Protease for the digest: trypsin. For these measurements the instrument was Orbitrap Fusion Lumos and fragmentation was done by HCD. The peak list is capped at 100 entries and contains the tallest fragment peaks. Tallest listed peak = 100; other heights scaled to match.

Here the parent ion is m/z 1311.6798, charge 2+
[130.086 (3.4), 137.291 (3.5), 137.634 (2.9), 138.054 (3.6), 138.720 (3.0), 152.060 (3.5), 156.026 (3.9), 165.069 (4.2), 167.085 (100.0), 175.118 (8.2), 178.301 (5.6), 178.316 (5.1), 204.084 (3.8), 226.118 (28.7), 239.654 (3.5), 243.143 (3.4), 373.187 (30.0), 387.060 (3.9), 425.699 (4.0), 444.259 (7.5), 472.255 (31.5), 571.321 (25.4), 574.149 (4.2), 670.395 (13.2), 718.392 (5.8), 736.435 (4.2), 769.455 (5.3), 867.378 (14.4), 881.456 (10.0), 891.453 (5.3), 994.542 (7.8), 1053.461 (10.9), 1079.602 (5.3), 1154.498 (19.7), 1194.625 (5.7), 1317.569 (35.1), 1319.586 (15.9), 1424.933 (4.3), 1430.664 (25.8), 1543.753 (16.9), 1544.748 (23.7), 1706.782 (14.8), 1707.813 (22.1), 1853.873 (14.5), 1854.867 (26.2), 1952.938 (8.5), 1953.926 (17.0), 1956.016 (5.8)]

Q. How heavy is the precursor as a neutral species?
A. By the relation M = (m/z − 1.00728) × 2, M is 2621.345 Da.

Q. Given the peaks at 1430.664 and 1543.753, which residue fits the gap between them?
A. Gap of 113.089 observed, consistent with residue mass 113.084 for leucine or isoleucine (L/I).

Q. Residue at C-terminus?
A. R, that is, arginine.

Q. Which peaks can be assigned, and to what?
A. 175.118: y1 | 373.187: int PQF | 472.255: int VPQF | 571.321: b5 | 670.395: b6 | 718.392: int PQFVVF | 769.455: b7 | 867.378: y7 | 1053.461: y8 | 1079.602: b9 | 1154.498: y9 | 1317.569: y10 | 1430.664: y11 | 1543.753: y12 | 1544.748: y12 iso1 | 1706.782: y13 | 1853.873: y14 | 1854.867: y14 iso1 | 1952.938: y15 | 1953.926: y15 iso1

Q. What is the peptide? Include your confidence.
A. VVPQFVVFYLIYTWGTEEFER [0.90]

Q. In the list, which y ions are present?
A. y1, y7, y8, y9, y10, y11, y12, y13, y14 and y15.

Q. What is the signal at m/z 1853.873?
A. m/z: 1853.873 | Ion: y14 | Description: the last 14 residues (FYLIYTWGTEEFER), charge 1+